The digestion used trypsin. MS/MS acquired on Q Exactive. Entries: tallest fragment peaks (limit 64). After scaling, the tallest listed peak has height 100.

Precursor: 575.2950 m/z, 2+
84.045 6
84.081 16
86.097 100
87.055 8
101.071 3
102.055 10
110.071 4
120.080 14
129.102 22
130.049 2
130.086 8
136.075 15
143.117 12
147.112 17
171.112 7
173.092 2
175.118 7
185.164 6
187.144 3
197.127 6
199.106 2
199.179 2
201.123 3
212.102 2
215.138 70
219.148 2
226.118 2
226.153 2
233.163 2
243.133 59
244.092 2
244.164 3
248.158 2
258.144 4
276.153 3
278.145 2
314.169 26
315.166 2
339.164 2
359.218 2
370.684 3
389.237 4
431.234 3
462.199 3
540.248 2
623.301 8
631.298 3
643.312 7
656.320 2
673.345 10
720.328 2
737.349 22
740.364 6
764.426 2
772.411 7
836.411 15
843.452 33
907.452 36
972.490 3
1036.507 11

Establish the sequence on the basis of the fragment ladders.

The neutral mass of the precursor (m/z 575.2950, 2+) is 1148.575 Da.

y series, C-terminal residue first, counted from water plus a proton (19.018):
y1 147.112: +128.094 = K
y2 276.153: +129.041 = E
y3 389.237: +113.084 = L/I
y5 623.301: +234.064 = possibly M(+15.99) + S (order not shown)
y6 737.349: +114.048 = N
y7 836.411: +99.062 = V
y8 907.452: +71.041 = A
y9 1036.507: +129.055 = E
The whole peptide (MH+) lies 113.08 above the last y ion, matching L/I

The b series is read from the N-terminus and starts from a proton (1.007):
b2 243.133: +242.126 = possibly E + L/I, or K + N (order not shown)
b3 314.169: +71.036 = A

What the steps support is LEAVN{234.064}LEK; they leave the rest open. I and L are not distinguished.

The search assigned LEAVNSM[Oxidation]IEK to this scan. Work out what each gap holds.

Gap 234.064 -> SM[Oxidation] (234.067)
Whole peptide: calculated 1148.575 Da, measured 1148.575.

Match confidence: 0.99
Peaks accounted for: 84.045 E-H2O immonium, 84.081 K-NH3 immonium, 86.097 L/I immonium, 87.055 N immonium, 102.055 E immonium, 129.102 y1-H2O, 130.086 y1-NH3, 143.117 int. AV-CO, 147.112 y1, 171.112 int. AV, 215.138 a2, 243.133 b2, 258.144 y2-H2O, 276.153 y2, 314.169 b3, 389.237 y3, 462.199 int. NSM[Oxidation]I, 623.301 y5, 673.345 y6-CH4SO, 720.328 y6-NH3, 737.349 y6, 772.411 y7-CH4SO, 836.411 y7, 843.452 y8-CH4SO, 907.452 y8, 972.490 y9-CH4SO, 1036.507 y9